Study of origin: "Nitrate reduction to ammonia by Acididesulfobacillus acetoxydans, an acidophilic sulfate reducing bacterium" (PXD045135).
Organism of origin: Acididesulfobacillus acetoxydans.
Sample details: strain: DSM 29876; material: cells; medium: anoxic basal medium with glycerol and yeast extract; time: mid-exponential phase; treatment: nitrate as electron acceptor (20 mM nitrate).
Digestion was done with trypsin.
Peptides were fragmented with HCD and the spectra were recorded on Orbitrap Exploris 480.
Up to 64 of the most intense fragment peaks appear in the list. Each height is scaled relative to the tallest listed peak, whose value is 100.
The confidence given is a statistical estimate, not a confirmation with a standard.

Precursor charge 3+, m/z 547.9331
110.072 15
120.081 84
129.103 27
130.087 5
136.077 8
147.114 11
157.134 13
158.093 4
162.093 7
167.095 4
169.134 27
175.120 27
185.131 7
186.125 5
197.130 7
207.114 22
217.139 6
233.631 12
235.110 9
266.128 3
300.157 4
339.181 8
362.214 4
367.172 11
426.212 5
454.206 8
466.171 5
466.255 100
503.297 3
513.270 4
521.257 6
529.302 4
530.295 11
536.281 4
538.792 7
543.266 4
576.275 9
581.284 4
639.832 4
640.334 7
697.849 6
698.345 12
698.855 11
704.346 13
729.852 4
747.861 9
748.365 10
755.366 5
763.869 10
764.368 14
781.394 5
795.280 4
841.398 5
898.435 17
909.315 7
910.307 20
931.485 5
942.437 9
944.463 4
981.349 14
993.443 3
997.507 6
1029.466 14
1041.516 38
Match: FSTAGHPYSLDPGHR (prob. 99%)
Modified residues: none | Formula: C73H104N22O22 | Calculated monoisotopic mass: 1640.7696 Da | Intensity explained: 52% | From protein: Aldehyde oxidase and xanthine dehydrogenase, a/b hammerhead domain protein (DEACI_0301, A0A8S0W9Z3) | Residues: 77-91 | Neutral mass: 1640.777 Da | Order not fixed by the main ion series: T3-H6, S9-L10, P12-H14
Peaks accounted for: y4 at 466.26; immonium F at 120.08; y9 at 1041.52; y1 at 175.12; a2 at 207.11; immonium H at 110.07; y7-NH3 at 764.37; y13²⁺ at 704.35; y4²⁺ at 233.63; internal TAGH at 367.17; y14²⁺+i at 748.37; b2 at 235.11; y14²⁺ at 747.86; immonium Y at 136.08; y9²⁺ at 521.26; y7 at 781.39; y8 at 944.46; y5 at 581.28; y1-NH3 at 158.09; internal AGH at 266.13